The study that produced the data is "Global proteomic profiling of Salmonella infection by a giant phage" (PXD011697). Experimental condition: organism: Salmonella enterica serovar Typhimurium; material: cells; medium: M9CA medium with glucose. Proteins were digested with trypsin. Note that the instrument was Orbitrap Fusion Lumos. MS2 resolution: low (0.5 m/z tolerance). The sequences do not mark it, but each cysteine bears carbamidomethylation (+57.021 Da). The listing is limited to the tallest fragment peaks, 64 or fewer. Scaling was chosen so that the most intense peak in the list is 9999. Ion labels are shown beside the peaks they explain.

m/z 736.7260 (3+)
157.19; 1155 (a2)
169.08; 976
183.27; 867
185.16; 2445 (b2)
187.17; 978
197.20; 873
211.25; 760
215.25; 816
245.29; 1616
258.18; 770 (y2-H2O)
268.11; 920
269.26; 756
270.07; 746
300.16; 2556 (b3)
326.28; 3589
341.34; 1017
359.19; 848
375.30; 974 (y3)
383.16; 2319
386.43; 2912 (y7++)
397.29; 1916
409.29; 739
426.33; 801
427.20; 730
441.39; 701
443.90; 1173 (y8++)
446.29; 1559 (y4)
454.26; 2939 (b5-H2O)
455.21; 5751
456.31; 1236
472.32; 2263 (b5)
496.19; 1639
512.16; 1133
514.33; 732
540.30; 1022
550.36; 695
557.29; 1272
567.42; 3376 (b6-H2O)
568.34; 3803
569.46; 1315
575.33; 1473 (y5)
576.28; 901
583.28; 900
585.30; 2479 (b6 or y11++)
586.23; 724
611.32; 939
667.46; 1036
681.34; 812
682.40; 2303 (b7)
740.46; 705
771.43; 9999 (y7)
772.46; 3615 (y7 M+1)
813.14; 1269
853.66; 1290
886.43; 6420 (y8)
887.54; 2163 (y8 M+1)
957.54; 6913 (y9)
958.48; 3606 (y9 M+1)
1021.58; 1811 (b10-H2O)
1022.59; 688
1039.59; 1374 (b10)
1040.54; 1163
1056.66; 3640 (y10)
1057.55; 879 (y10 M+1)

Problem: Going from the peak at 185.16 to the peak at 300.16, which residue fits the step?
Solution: The peaks are 115.00 apart, matching aspartate (D) with residue mass 115.03.

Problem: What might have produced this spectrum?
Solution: IADATLPLDELVADPVEAVEK (prob. 99%)

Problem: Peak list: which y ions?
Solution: y3, y4, y5, y7, y8, y9 and y10.

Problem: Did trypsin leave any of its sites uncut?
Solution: Count: 0.

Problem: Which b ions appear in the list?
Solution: b2, b3, b5, b7 and b10.